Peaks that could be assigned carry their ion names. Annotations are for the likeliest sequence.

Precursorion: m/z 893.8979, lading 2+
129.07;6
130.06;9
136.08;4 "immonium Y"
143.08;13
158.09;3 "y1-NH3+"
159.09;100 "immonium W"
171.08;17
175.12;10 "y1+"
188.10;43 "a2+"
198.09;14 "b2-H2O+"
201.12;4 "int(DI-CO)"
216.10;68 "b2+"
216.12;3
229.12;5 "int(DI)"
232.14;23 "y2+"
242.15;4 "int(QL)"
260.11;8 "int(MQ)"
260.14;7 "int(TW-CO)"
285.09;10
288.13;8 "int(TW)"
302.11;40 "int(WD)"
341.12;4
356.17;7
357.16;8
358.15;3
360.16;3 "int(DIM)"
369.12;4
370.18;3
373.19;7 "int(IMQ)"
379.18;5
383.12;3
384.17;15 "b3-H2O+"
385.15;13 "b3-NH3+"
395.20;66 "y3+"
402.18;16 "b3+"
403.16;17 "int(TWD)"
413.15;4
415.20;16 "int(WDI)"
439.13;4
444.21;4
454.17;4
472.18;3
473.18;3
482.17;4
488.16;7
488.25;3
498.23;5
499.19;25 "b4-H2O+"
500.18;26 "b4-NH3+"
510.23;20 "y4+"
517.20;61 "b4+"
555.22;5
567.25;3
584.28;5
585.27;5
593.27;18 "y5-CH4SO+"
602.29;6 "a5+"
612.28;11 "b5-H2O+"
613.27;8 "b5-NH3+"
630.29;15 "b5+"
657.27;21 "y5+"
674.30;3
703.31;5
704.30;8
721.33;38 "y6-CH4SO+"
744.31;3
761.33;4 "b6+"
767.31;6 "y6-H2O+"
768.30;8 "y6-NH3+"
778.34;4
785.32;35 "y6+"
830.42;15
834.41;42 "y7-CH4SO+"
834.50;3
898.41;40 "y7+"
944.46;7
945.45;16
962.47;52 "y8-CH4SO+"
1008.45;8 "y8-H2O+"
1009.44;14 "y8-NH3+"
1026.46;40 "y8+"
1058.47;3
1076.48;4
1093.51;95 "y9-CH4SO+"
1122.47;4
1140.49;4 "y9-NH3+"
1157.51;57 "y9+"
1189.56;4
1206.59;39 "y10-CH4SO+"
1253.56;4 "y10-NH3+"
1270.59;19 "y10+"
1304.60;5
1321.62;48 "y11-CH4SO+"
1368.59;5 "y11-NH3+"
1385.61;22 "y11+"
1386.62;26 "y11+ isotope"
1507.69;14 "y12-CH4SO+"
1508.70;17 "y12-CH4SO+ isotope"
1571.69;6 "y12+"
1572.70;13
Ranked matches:
#1 NTWDIMQLQM(ox)DYGR - confident, 99%
Modified residues: oxidation on M10
Theoretical neutral mass: 1785.7814 Da
Error: -0.1 ppm
Explained intensity: 84%
Residues the ladder does not order: N1-T2

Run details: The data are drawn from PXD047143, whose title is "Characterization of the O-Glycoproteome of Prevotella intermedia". Species of origin: Prevotella intermedia ATCC 25611 = DSM 20706. Proteins were subjected to digestion with trypsin. Run on Orbitrap Fusion Lumos.